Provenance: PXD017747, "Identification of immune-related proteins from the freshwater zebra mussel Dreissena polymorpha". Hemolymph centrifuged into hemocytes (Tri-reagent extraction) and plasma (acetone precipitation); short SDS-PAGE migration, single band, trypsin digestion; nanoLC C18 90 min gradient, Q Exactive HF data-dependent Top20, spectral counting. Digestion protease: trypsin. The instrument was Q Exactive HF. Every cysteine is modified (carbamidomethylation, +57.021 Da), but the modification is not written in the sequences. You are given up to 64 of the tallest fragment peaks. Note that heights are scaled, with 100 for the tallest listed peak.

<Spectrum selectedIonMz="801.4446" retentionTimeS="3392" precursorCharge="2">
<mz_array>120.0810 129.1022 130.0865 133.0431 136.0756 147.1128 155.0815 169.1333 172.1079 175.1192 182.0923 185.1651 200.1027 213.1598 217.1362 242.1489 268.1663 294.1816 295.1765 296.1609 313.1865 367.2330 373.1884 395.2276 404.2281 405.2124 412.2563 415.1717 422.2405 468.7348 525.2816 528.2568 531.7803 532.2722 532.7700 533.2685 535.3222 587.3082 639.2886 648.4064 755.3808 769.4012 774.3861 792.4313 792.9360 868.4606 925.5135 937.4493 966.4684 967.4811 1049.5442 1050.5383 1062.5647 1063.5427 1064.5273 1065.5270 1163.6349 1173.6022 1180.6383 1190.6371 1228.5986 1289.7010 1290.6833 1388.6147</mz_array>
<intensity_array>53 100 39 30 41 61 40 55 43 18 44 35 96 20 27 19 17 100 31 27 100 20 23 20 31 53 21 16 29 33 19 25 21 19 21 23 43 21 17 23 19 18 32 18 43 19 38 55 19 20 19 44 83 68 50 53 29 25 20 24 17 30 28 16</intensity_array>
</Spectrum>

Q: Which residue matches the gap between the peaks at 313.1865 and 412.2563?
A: A gap of 99.0698 fits valine (V), residue mass 99.0684.

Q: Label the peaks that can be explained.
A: 120.08 is immonium F, 129.10 is y1-18, 130.09 is y1-17, 136.08 is immonium Y, 147.11 is y1, 172.11 is a2, 182.09 is b2-18, 185.17 is IV-28 internal, 200.10 is b2, 213.16 is IV internal, 242.15 is LQ internal, 294.18 is y2, 295.18 is b3-18, 296.16 is b3-17, 313.19 is b3, 395.23 is b4-17, 404.23 is y3-18, 405.21 is y3-17, 412.26 is b4, 415.17 is HNY internal, 422.24 is y3, 468.73 is b8-18^2, 525.28 is b9-18^2, 528.26 is HNYI internal, 535.32 is y4, 587.31 is y9-17^2, 648.41 is y5, 774.39 is b7-17, 792.43 is p-18^2, 792.94 is p-17^2, 925.51 is y7, 937.45 is b8-17, 1049.54 is b9-18, 1050.54 is b9-17, 1062.56 is y8, 1163.63 is b10-17, 1173.60 is y9-17, 1180.64 is b10, 1190.64 is y9, 1289.70 is y10, 1290.68 is b11-18

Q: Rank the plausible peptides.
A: QAIVQHNYILQFK
Probability correct: 99%

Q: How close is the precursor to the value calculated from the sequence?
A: The calculated m/z equals 801.4436; accordingly, the error equals +1.3 ppm.

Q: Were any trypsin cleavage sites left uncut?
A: Missed sites: 0.